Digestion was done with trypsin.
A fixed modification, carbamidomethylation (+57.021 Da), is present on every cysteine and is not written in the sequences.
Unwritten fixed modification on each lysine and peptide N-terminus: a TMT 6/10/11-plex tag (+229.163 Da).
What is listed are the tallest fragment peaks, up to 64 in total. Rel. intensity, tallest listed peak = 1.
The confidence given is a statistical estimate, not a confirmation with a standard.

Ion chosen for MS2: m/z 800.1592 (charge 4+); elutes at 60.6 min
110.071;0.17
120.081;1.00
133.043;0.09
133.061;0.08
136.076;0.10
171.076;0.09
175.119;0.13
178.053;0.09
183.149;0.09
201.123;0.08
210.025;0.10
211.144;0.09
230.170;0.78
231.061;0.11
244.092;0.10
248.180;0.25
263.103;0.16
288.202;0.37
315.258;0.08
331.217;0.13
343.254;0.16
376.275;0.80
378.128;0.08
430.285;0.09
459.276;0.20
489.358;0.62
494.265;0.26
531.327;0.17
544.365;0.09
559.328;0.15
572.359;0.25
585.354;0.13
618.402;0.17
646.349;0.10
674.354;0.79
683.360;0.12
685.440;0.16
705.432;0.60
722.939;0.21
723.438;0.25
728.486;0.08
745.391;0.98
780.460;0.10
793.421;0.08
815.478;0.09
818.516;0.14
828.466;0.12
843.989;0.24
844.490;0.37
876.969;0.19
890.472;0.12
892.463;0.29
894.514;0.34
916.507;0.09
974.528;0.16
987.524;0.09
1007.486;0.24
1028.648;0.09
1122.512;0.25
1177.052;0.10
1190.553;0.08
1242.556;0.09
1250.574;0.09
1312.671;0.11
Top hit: LSEDAFDDQCTGANPRYPLISELK
Probability correct: 0.99
Modifications: only the fixed ones
Formula: C134[13C]8H223N33[15N]2O46S
Monoisotopic mass: 3196.6116 Da
Precursor mass error: -1.2 ppm
Bonds covered: 19 of 23
Stretches of unproven order: A13-N14, P15-Y17, P18-L19
Peak labels: y(1) 376.275, y(2) 489.358, y(3) 618.402, y(4) 705.432, y(5) 818.516, y(7) 1028.648, y(10)++ 722.939, y(12)++ 815.478, y(13)++ 843.989, y(14)++ 894.514, y(15)++ 974.528, b(1) 343.254, b(2) 430.285, b(3) 559.328, b(4) 674.354, b(5) 745.391, b(6) 892.463, b(7) 1007.486, b(8) 1122.512, b(9) 1250.574, b(19)++ 1190.553, a(1) 315.258, int(PL-CO) 183.149, int(IS) 201.123, int(PL) 211.144, int(DD) 231.061, int(DQ) 244.092, int(FD) 263.103, int(FDD) 378.128, imm. F 120.081, imm. C(cam) 133.043, imm. Y 136.076, whole tag 230.170, y(10)++ isotope 723.438, y(13)++ isotope 844.490